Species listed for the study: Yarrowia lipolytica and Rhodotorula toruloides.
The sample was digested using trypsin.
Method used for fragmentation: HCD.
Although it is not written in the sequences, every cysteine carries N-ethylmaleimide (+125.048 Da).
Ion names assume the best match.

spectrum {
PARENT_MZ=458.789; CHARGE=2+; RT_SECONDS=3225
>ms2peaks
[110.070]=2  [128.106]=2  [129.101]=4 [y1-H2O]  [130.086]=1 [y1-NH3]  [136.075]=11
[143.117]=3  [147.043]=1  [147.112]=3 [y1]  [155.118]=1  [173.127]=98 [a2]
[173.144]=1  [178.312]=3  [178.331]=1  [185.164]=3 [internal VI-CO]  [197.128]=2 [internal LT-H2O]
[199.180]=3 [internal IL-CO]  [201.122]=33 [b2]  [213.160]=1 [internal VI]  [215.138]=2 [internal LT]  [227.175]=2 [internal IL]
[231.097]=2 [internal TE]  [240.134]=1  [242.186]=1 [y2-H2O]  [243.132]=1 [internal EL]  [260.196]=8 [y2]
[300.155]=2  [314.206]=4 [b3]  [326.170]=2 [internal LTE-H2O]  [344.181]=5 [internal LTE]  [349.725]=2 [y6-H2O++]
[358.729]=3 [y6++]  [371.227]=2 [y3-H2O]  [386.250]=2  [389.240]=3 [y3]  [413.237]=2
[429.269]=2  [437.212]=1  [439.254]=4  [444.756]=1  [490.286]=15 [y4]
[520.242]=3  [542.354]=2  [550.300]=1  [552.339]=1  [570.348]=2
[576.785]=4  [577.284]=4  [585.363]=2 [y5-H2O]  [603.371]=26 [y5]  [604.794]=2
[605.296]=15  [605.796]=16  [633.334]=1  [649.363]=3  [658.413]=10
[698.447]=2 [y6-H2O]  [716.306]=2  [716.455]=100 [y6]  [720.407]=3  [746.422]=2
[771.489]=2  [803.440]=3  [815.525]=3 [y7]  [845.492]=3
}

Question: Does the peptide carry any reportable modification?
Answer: No, there is none to report.

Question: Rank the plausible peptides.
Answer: TVILTELK
Assignment confidence: 0.99

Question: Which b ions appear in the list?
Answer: b2 and b3.

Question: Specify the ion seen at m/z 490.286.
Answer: Identity of m/z 490.286: y4 - the last 4 residues (TELK), charge 1+.

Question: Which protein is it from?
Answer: RHTO0S12e00584g1_1 (RHTO0S_12e00584g, A0A061B866, Rhodotorula toruloides), residues 283 to 290; it is shared, with other genes numbering 3.

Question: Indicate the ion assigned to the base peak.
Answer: The annotation at m/z 716.455 is y6, which stands for the last 6 residues (ILTELK), charge 1+.